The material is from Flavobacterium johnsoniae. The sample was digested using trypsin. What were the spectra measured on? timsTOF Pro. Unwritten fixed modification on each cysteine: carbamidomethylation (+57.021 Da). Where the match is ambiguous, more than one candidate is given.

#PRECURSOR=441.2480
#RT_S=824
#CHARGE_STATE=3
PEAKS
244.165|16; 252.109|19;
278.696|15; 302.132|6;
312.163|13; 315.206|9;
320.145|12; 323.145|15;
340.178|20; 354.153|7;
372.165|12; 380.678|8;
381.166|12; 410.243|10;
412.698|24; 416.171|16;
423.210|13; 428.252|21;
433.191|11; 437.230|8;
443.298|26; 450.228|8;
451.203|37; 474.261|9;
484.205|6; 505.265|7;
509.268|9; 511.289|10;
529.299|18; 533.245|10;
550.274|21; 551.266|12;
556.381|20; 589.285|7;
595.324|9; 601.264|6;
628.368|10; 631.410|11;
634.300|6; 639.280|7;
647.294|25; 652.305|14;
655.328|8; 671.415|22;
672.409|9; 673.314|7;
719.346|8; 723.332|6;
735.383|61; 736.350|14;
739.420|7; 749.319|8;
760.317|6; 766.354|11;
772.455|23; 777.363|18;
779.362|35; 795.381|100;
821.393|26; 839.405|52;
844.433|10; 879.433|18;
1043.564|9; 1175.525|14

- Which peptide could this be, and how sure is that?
  GGHAQVTDLKAPK
Match confidence: 99%

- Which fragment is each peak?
  244.165 (y2) | 252.109 (b3) | 278.696 (y5(2+)) | 315.206 (y3) | 323.145 (b4) | 423.210 (a5) | 428.252 (int(DLKA)) | 433.191 (b5-H2O) | 443.298 (y4) | 451.203 (b5) | 533.245 (b6-NH3) | 550.274 (b6) | 556.381 (y5) | 634.300 (b7-NH3) | 671.415 (y6) | 749.319 (b8-NH3) | 766.354 (b8) | 772.455 (y7) | 879.433 (b9)

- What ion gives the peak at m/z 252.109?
  m/z 252.109 is due to b3, that is, the first 3 residues (GGH), charge 1+.

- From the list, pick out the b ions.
  b3, b4, b5, b6, b8 and b9.

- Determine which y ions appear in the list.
  y2, y3, y4, y5, y6 and y7.